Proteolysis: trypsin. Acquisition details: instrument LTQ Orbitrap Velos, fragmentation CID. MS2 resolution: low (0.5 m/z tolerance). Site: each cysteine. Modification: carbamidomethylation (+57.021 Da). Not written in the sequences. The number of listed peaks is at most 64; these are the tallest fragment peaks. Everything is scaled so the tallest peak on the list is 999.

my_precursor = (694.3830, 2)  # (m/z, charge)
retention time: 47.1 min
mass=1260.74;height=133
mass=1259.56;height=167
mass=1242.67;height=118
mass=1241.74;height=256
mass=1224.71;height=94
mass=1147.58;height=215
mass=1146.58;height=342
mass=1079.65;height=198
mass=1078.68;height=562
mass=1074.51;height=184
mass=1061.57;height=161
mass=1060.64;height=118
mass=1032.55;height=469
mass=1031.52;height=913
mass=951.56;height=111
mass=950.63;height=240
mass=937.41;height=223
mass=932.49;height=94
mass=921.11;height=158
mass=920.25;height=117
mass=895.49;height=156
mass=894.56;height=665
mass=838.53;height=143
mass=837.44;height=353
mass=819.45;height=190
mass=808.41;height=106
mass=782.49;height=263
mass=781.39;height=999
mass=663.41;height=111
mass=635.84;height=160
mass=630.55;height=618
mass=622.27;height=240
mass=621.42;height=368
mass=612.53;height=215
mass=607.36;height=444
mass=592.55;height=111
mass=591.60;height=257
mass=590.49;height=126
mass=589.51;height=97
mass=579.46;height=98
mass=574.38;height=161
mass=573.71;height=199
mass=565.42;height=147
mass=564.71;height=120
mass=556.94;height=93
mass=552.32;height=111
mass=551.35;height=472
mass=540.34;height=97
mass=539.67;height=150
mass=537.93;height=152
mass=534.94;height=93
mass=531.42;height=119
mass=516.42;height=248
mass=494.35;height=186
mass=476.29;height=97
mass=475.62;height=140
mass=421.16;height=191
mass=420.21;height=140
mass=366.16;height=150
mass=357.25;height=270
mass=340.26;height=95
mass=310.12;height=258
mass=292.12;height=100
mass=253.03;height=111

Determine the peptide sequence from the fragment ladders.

With m/z 694.3830 and charge 2+, the precursor has a neutral mass of 1386.751 Da.

From the C-terminus, the y series, with water plus one proton (19.018) as its origin:
y2 310.12: +291.10 = possibly C(+57.02) + M, or K/Q + Y
y4 551.35: +241.23 = possibly K/Q + L/I
y6 781.39: +230.04 = possibly D + D, or E + T, or M + V
y7 894.56: +113.17 = L/I
y8 1031.52: +136.96 = H
y9 1146.58: +115.06 = D
y10 1259.56: +112.98 = L/I
Difference between MH+ and the last y ion: 128.20 = K/Q

The b ions, taken from the N-terminus, build up from a proton (1.007):
b 357.25: +356.24 = a gap that this step does not resolve
b 494.35: +137.10 = H
b 607.36: +113.01 = L/I
b 837.44: +230.08 = possibly D + D, or E + T, or M + V
b 950.63: +113.19 = L/I
b 1078.68: +128.05 = K/Q
b 1241.74: +163.06 = Y
(MH+ - H2O) less the final b ion: 128.01 = K/Q

The steps fix (K/Q)LDHL(230.08 Da)L(K/Q)Y(K/Q), where a mass stands for residues that they leave open. Any L could be I.

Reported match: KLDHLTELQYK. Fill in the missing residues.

- TE: calculated 230.090, observed 230.08
Whole peptide: calculated 1386.751 Da, measured 1386.751.

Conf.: almost certain, 99%
Identified fragments: 292.12 -> y2-18; 310.12 -> y2; 340.26 -> b3-17; 357.25 -> b3; 420.21 -> y3-18; 476.29 -> b4-18; 494.35 -> b4; 516.42 -> y8(2+); 551.35 -> y4; 552.32 -> y4 M+1; 607.36 -> b5; 621.42 -> b10(2+) or y10-18(2+); 630.55 -> y10(2+); 781.39 -> y6; 782.49 -> y6 M+1; 819.45 -> b7-18; 837.44 -> b7; 838.53 -> b7 M+1; 894.56 -> y7; 895.49 -> y7 M+1; 932.49 -> b8-18; 950.63 -> b8; 951.56 -> b8 M+1; 1031.52 -> y8; 1032.55 -> y8 M+1; 1060.64 -> b9-18; 1061.57 -> b9-17; 1078.68 -> b9; 1079.65 -> b9 M+1; 1146.58 -> y9; 1147.58 -> y9 M+1; 1224.71 -> b10-17; 1241.74 -> b10; 1259.56 -> y10; 1260.74 -> y10 M+1